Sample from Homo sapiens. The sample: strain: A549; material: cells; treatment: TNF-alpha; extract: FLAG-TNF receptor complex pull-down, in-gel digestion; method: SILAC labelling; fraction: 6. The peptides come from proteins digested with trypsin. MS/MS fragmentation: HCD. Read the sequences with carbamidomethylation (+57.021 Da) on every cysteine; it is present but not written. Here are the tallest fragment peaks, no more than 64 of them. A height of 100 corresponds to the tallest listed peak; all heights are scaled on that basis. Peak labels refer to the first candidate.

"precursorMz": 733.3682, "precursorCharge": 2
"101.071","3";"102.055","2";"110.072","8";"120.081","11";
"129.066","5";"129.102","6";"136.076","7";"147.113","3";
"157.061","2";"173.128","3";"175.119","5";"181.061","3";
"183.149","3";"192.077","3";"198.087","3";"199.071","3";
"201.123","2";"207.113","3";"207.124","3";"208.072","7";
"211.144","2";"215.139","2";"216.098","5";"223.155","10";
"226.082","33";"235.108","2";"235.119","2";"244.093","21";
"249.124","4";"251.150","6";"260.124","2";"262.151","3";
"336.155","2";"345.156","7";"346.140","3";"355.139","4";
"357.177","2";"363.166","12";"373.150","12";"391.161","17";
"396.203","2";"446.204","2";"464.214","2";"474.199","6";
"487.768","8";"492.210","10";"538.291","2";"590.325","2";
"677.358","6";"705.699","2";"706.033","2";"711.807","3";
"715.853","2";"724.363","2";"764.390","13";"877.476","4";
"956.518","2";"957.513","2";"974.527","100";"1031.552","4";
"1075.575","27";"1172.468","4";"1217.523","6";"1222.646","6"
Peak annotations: F immonium (120.08), a1 (129.07), b1 (157.06), internal LS-CO (173.13), y1 (175.12), internal PL-CO (183.15), internal LS (201.12), internal SF-CO (207.11), internal PL (211.14), internal TI (215.14), a2 (216.10), b2-H2O (226.08), internal SF (235.11), b2 (244.09), internal FT (249.12), internal SFT (336.16), a3 (363.17), b3-H2O (373.15), b3 (391.16), a4 (464.21), b4-H2O (474.20), y9++ (487.77), b4 (492.21), y10++ (538.29), y5 (590.33), y6 (677.36), parent-H2O++ (724.36), y7 (764.39), y8 (877.48), y9-H2O (956.52), y9-H2O M+1 (957.51), y9 (974.53), y10 (1075.58), y11 (1222.65)
Assignment: (+42.01)-NSFTPLSSSNTIR [near certain, 99%]
Elemental formula: C62H100N18O23; Precursor error: +0.7 ppm; Protein: 6-phosphofructo-2-kinase/fructose-2,6-bisphosphatase 2 (PFKFB2, O60825); Location: 465-477; Observed mass: 1464.722 Da; Residues whose order the peaks leave open: S9-I12